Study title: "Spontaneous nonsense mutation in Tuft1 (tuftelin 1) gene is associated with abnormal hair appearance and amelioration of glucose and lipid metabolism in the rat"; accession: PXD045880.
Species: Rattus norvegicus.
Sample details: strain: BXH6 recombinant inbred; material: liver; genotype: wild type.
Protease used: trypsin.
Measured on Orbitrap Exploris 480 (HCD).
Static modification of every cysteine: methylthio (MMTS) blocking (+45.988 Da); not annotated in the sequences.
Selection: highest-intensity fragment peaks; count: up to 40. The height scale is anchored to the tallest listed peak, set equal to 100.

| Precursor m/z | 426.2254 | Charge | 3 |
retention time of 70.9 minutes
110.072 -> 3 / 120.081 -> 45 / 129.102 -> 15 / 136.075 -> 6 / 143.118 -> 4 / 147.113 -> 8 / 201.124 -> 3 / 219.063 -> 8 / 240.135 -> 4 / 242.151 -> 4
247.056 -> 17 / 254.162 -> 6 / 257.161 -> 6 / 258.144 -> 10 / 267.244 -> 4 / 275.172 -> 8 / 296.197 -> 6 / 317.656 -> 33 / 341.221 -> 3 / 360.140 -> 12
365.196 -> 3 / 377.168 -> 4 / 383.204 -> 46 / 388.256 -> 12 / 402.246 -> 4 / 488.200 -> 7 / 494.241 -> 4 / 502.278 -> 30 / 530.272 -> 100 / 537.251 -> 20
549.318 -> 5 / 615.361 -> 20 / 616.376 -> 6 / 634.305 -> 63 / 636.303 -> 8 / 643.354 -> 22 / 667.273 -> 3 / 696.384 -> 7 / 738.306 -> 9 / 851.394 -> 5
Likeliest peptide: RPEFLPCLQK (confidence 0.99)
Mods: only the fixed ones; Calculated mass: 1275.6468 Da; Error: +5.9 ppm; Explained intensity: 85%; Bonds covered: 8 of 9; Protein's organism: Rattus norvegicus; Precursor neutral mass: 1275.654 Da
Annotated peaks: 120.081 is imm F, 129.102 is y1-H2O, 147.113 is y1, 219.063 is PC-CO internal, 242.151 is LQ internal, 247.056 is PC internal, 254.162 is b2, 257.161 is y2-H2O, 258.144 is y2-NH3, 275.172 is y2, 317.656 is y5^2, 360.140 is LPC internal, 365.196 is b3-H2O, 383.204 is b3, 388.256 is y3, 488.200 is PCLQ internal, 502.278 is a4, 530.272 is b4, 537.251 is y4, 615.361 is a5, 634.305 is y5, 643.354 is b5